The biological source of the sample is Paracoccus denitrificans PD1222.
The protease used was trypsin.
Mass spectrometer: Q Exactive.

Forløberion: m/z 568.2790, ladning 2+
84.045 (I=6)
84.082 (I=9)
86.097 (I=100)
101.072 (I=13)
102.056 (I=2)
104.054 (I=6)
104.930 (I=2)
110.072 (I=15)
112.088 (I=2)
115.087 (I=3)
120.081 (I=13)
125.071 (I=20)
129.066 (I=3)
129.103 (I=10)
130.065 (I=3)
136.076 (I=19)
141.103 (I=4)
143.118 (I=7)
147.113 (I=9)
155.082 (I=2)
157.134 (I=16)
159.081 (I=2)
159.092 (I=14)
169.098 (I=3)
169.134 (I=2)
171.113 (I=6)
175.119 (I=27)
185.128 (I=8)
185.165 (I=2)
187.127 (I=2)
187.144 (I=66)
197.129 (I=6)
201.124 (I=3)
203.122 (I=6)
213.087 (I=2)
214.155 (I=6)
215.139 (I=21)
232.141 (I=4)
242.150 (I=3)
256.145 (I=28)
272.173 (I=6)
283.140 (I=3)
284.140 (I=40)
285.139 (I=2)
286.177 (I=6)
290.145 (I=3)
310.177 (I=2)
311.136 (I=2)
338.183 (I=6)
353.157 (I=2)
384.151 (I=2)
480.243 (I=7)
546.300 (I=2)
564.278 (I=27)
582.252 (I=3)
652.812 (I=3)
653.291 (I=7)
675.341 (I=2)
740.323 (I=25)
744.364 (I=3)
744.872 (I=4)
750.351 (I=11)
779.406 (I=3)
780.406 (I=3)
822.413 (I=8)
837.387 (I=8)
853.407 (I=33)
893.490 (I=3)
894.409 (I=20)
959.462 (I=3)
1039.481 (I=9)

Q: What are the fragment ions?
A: Imm-L/I at 86.097; y4 at 564.278; y1 at 175.119; y7 at 894.409; Imm-Y at 136.076; Imm-W at 159.092; a2 at 101.072; y5 at 750.351; y6 at 837.387; y2 at 338.183; a3 at 214.155; Imm-E-H2O at 84.045; b3 at 242.150; b2 at 129.066; Imm-E at 102.056; Imm-R-NH3 at 112.088

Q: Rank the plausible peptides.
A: AGLGSWPEYR
Conf.: 99%

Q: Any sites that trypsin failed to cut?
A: Missed sites: 0.

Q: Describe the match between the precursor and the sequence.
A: The m/z should be 568.2802 in theory, so the error is -2.1 ppm.

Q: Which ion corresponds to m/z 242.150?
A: What appears at m/z 242.150 is b3, namely the first 3 residues (AGL), charge 1+.